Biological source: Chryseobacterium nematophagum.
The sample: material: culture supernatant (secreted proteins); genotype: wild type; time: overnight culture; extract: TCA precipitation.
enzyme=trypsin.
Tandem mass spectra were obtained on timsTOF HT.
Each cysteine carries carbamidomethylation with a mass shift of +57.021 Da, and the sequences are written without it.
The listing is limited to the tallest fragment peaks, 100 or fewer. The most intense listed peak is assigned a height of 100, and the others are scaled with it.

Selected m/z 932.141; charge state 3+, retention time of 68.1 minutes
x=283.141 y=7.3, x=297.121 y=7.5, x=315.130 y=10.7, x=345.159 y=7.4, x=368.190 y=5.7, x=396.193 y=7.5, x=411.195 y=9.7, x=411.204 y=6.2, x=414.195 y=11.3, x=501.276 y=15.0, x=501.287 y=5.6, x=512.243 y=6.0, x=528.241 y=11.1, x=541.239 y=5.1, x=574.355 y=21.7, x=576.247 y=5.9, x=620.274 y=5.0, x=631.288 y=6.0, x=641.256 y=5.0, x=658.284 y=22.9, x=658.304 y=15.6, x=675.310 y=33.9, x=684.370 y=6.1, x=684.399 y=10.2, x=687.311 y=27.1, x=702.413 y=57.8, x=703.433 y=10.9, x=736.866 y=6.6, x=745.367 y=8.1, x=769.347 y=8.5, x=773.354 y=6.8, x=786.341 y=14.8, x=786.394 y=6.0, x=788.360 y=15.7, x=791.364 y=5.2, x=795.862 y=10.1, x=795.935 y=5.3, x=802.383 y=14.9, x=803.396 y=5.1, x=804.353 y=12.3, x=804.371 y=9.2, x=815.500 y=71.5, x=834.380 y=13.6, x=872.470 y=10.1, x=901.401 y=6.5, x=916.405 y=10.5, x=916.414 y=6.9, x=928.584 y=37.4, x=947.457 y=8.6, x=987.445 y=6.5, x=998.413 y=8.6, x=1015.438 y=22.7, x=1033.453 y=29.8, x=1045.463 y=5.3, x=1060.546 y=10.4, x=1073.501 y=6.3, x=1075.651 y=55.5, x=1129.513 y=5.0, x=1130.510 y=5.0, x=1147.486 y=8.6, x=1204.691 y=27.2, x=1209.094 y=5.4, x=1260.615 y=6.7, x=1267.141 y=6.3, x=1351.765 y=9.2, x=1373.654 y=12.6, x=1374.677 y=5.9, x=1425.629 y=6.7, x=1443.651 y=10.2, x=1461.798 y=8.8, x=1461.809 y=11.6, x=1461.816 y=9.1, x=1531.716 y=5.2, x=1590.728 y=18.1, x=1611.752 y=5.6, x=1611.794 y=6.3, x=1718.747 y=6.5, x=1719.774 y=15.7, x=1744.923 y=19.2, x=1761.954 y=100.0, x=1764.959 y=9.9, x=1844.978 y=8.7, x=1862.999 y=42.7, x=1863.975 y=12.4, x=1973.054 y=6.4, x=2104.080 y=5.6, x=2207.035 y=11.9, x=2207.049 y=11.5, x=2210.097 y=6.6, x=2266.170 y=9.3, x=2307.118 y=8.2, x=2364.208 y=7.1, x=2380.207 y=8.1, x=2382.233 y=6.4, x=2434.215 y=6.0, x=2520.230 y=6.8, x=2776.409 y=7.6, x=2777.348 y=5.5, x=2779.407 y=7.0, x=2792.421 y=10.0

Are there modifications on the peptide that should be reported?
No, none.

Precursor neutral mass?
Multiplying (m/z − 1.00728) by 3 gives a neutral mass of 2793.401 Da.

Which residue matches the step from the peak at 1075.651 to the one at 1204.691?
A difference of 129.040 is observed; it matches glutamate (E), residue mass 129.043.

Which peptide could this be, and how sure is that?
ENAVNFEQTPGQQFEFLIQNSLLK, probability 99%

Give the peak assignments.
283.141  PGQ internal
297.121  b(3)-H2O
315.130  b(3)
411.195  PGQQ internal
414.195  b(4)
528.241  b(5)
574.355  y(5)
658.284  b(6)-NH3
675.310  b(6)
684.399  y(6)-H2O
687.311  PGQQFE internal
702.413  y(6)
786.341  b(7)-H2O
795.935  y(13)-NH3++
804.353  b(7)
815.500  y(7)
872.470  y(15)-H2O++
928.584  y(8)
1015.438  b(9)-H2O
1033.453  b(9)
1060.546  y(18)++
1075.651  y(9)
1130.510  b(10)
1204.691  y(10)
1351.765  y(11)
1425.629  b(13)-H2O
1443.651  b(13)
1461.809  y(12)-H2O
1590.728  b(14)
1719.774  b(15)
1744.923  y(15)-NH3
1761.954  y(15)
1844.978  y(16)-H2O
1862.999  y(16)
1973.054  y(17)-H2O
2364.208  y(20)-NH3
Apparently also in the isolation window: NMVTGAAQMDGAILVCAATDGPM[Oxidation]PQTR, 3+, precursor 931.43. Ions: b(3) 345.159, y(4) 501.276, y(6) 745.367, y(7) 802.383, b(12) 1147.486, b(14) 1373.654